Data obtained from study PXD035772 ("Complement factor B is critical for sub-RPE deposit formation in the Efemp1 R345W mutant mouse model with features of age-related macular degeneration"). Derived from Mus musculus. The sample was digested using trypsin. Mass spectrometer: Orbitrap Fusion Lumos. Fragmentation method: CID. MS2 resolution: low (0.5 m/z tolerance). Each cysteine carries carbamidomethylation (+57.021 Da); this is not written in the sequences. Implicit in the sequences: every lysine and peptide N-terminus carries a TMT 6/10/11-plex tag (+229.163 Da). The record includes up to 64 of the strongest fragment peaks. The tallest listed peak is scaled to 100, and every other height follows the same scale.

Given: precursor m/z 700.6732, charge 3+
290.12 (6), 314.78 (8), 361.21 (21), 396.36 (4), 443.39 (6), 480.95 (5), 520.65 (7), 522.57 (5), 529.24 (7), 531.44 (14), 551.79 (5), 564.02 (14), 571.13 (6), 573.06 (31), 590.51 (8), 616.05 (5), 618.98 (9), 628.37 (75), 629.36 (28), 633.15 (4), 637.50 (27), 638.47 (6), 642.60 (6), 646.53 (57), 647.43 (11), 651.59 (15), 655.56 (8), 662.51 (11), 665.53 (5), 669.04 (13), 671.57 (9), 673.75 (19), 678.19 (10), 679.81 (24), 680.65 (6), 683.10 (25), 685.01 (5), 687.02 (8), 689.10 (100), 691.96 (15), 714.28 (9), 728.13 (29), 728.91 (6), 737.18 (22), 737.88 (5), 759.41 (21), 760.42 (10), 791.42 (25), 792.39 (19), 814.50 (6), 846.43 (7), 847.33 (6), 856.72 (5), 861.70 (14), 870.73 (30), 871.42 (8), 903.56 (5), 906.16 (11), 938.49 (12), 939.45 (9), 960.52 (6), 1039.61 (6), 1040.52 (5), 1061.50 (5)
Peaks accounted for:
- y(2), 290.12
- y(3), 361.21
- y(7)^2, 396.36
- b(3), 529.24
- b(9)^2 or y(5), 531.44
- b(10)-H2O^2, 573.06
- y(12)-H2O^2, 618.98
- y(6) or b(4), 628.37
- b(11)-H2O^2, 646.53
- y(13)-H2O^2, 662.51
- y(13)^2, 671.57
- y(14)^2 or b(12)^2, 737.18
- b(5), 759.41
- b(5) M+1, 760.42
- y(7), 791.42
- b(6), 846.43
- b(15)^2, 870.73
- b(7), 903.56
- b(16)^2, 906.16
- y(8), 938.49
- y(8) M+1, 939.45
- b(8), 960.52
- y(9), 1039.61
- y(9) M+1, 1040.52
- b(9), 1061.50
Rank 1: ANNVMSGGTTM[Oxidation]YPGIADR - likely; ANNVMSGGTTMYP[Oxidation]GIADR - unlikely
Protein: Actin, alpha skeletal muscle (Acta1, P68134) | Organism: Mus musculus